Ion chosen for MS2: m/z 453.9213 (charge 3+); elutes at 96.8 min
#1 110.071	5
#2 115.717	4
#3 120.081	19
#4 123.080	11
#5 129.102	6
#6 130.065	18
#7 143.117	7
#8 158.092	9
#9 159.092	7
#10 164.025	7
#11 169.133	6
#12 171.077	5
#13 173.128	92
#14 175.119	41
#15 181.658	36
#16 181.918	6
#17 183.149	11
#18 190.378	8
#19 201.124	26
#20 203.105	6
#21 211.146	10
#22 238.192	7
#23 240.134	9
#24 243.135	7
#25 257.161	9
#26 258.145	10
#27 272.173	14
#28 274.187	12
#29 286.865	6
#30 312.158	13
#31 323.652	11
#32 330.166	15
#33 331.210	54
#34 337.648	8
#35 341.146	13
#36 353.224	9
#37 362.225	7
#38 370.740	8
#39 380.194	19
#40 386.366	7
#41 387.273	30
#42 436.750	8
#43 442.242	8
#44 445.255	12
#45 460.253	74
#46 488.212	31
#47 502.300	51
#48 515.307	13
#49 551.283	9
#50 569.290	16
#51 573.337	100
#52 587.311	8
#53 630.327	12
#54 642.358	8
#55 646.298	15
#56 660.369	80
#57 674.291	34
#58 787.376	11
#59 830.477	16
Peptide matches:
- SLESLGISLEGVR - almost certain, 99%
PTMs: none
Chemical formula: C58H102N16O21
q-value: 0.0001
Neutral mass: 1358.742 Da
Order not shown by the fragments: S1-L2, S4-L5
Identified fragments:
175.12 y1
274.19 y2
331.21 y3
460.25 y4
573.34 y5
660.37 y6
830.48 y8
201.12 b2
330.17 b3
587.31 b6
158.09 y1-NH3
257.16 y2-NH3
442.24 y4-H2O
642.36 y6-H2O
312.16 b3-H2O
569.29 b6-H2O
173.13 a2
240.13 internal SLG-H2O
243.14 internal LE
258.15 internal SLG
Probably mixed in: TDRDWLADIVR, charge 3, m/z 453.91; its peaks: y3 387.27, b4 488.21, y4 502.30, b5 674.29, b6 787.38

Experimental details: Sample source (organism): Mycobacterium tuberculosis H37Rv. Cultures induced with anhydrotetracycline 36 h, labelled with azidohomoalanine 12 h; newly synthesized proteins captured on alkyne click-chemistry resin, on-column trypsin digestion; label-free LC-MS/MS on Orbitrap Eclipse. The protease here was trypsin. Tandem mass spectra were obtained on Orbitrap Eclipse.